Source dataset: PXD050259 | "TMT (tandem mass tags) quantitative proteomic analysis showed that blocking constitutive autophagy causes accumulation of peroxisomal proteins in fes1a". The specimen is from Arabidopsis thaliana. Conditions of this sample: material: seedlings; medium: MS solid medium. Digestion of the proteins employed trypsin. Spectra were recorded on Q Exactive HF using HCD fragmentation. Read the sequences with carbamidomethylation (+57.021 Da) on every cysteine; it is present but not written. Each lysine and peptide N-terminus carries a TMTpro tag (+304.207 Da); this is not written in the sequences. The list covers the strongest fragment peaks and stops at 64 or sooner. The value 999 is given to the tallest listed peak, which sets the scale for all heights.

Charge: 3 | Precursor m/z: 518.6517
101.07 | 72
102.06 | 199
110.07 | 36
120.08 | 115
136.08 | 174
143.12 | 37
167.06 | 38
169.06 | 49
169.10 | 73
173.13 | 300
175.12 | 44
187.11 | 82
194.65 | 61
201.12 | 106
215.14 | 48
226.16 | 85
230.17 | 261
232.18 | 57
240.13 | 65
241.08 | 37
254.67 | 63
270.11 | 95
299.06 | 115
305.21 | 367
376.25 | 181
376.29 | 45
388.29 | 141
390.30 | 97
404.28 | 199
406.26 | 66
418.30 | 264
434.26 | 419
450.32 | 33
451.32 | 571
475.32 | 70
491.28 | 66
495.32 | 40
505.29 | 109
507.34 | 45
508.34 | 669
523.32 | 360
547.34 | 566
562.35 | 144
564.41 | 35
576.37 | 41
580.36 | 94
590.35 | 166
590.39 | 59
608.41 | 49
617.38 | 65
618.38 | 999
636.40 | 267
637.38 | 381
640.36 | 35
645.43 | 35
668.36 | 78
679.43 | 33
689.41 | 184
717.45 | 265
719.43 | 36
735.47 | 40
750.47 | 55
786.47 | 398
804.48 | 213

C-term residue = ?
That is lysine (K).

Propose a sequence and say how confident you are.
- ELAVSIEGK, confident

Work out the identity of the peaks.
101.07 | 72 [unassigned]
102.06 | 199 [immonium E]
110.07 | 36 [unassigned]
120.08 | 115 [unassigned]
136.08 | 174 [unassigned]
143.12 | 37 [unassigned]
167.06 | 38 [unassigned]
169.06 | 49 [unassigned]
169.10 | 73 [int(VS-H2O)]
173.13 | 300 [int(SI-CO)]
175.12 | 44 [unassigned]
187.11 | 82 [int(VS)]
194.65 | 61 [unassigned]
201.12 | 106 [int(SI)]
215.14 | 48 [unassigned]
226.16 | 85 [y1²⁺]
230.17 | 261 [unassigned]
232.18 | 57 [unassigned]
240.13 | 65 [unassigned]
241.08 | 37 [unassigned]
254.67 | 63 [y2²⁺]
270.11 | 95 [unassigned]
299.06 | 115 [unassigned]
305.21 | 367 [whole tag]
376.25 | 181 [unassigned]
376.29 | 45 [unassigned]
388.29 | 141 [unassigned]
390.30 | 97 [unassigned]
404.28 | 199 [unassigned]
406.26 | 66 [a1]
418.30 | 264 [unassigned]
434.26 | 419 [b1]
450.32 | 33 [unassigned]
451.32 | 571 [y1]
475.32 | 70 [unassigned]
491.28 | 66 [unassigned]
495.32 | 40 [unassigned]
505.29 | 109 [unassigned]
507.34 | 45 [unassigned]
508.34 | 669 [y2]
523.32 | 360 [unassigned]
547.34 | 566 [b2]
562.35 | 144 [unassigned]
564.41 | 35 [unassigned]
576.37 | 41 [unassigned]
580.36 | 94 [unassigned]
590.35 | 166 [unassigned]
590.39 | 59 [a3]
608.41 | 49 [unassigned]
617.38 | 65 [unassigned]
618.38 | 999 [b3]
636.40 | 267 [unassigned]
637.38 | 381 [y3]
640.36 | 35 [unassigned]
645.43 | 35 [unassigned]
668.36 | 78 [unassigned]
679.43 | 33 [unassigned]
689.41 | 184 [unassigned]
717.45 | 265 [b4]
719.43 | 36 [unassigned]
735.47 | 40 [unassigned]
750.47 | 55 [y4]
786.47 | 398 [b5-H2O]
804.48 | 213 [b5]

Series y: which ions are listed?
y1, y2, y3 and y4.

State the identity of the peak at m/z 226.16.
Peak at m/z 226.16, assigned y1²⁺: the last residue (K), charge 2+.

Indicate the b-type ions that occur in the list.
b1, b2, b3, b4 and b5.